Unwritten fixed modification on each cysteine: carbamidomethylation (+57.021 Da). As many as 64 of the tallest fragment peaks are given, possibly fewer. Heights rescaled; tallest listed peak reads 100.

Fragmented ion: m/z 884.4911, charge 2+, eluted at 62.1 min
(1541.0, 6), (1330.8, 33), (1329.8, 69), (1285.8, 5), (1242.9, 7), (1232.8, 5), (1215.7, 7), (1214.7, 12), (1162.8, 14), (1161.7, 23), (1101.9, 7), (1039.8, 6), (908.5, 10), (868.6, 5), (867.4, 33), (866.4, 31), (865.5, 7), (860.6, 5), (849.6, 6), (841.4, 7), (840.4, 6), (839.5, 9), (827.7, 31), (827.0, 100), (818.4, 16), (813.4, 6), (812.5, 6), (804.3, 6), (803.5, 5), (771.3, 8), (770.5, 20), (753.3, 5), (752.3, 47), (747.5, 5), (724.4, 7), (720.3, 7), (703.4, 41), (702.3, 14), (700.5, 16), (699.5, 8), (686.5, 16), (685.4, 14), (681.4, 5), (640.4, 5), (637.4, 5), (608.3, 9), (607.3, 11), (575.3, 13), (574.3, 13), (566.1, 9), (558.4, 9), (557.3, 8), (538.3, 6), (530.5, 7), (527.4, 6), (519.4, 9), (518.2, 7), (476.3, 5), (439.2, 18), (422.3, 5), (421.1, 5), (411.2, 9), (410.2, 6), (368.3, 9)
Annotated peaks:
752.3,y7+
908.5,y8+
1161.7,y11+
1232.8,y12+
1329.8,y13+
439.2,b5+
607.3,b7+
557.3,b12++
770.5,b16++
827.0,b17++
637.4,y6-H2O+
421.1,b5-H2O+
422.3,b5-NH3+
518.2,b6-H2O+
686.5,b8-H2O+
411.2,a5+ or y4-H2O+
1214.7,y12-H2O+ or a13+
753.3,y7+ iso1
1162.8,y11+ iso1
1330.8,y13+ iso1
Top hit: APAAQPAPGVRPEPTVLP
Certainty: 99%
Modified residues: none | Molecular formula: C80H130N22O23 | Monoisotopic mass: 1766.9679 Da | Precursor mass error: -0.2 ppm | Backbone bonds with an ion: 8 of 17 | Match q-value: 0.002 | Protein match: Acetyltransferase component of pyruvate dehydrogenase complex (pdhC, Q1D8Y6) | Peptide ends: one end was not made by the enzyme

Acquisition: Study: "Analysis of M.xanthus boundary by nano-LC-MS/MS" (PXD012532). Taxonomy: Myxococcus xanthus DK 1622. Conditions of this sample: strain: DK1622; material: colony cells from interaction zone; medium: CTT agar (1.5%); pairing: wild type with wild type (non-boundary); genotype: wild type. enzyme=trypsin. Which instrument and fragmentation? LTQ Orbitrap Velos and CID. Fragments were measured at unit resolution, so match them within 0.5 m/z.